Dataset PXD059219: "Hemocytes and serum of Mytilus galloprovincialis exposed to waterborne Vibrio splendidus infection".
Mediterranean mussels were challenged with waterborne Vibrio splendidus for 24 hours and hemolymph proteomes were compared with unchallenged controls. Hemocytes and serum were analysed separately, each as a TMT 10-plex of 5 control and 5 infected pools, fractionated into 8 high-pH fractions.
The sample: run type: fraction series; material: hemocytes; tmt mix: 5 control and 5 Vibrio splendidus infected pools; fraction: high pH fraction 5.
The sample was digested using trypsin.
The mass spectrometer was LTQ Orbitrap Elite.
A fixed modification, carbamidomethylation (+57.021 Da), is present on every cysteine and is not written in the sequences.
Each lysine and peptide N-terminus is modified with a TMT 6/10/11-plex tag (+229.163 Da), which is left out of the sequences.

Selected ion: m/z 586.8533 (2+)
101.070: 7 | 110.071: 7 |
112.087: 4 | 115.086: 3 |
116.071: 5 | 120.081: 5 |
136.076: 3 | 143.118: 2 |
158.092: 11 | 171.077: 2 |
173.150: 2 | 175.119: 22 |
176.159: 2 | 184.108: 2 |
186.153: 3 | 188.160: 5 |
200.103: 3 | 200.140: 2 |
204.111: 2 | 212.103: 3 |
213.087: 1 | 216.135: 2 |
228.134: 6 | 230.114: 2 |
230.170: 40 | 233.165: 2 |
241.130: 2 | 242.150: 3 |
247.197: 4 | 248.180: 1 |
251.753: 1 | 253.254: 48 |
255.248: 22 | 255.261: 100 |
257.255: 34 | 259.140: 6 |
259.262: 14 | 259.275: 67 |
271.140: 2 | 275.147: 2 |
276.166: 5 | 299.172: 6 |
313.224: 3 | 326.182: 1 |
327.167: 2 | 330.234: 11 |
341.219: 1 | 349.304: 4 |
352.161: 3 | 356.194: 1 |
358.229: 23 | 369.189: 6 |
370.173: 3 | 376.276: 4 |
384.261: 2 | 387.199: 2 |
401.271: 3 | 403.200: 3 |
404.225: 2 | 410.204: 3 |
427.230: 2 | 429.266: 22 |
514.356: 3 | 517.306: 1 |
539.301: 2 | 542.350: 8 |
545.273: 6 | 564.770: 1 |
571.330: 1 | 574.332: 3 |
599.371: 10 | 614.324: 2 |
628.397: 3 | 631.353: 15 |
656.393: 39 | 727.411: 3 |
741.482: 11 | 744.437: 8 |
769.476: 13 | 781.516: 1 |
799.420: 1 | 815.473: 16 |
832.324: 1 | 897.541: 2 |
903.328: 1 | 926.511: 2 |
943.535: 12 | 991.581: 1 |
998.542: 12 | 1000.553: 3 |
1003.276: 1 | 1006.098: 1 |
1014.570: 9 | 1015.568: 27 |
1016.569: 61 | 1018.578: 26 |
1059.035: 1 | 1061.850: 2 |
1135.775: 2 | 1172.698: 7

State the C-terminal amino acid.
That is arginine (R).

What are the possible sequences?
QAIGGLQTR (prob. 99%)

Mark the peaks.
230.170: intact tag
656.393: b5
358.229: b1
175.119: y1
429.266: b2
815.473: y8
631.353: y6
769.476: b6
741.482: a6
158.092: y1-NH3
330.234: a1
599.371: b4
744.437: y7
542.350: b3
1172.698: p
101.070: imm(Q)
259.140: y2-NH3
228.134: internal-IGG
299.172: internal-GLQ
276.166: y2
112.087: imm(R-NH3)
401.271: a2
242.150: internal-AIG
727.411: y7-NH3
628.397: a5
514.356: a3
574.332: y5
387.199: y3-NH3
614.324: y6-NH3
897.541: b7
404.225: y3
356.194: internal-GGLQ
517.306: y4
341.219: internal-IGGL

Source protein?
Putative C1q domain containing protein MgC1q44 (MgC1q44, F0V481), residues 30 to 38.

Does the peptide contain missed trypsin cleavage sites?
No site was missed.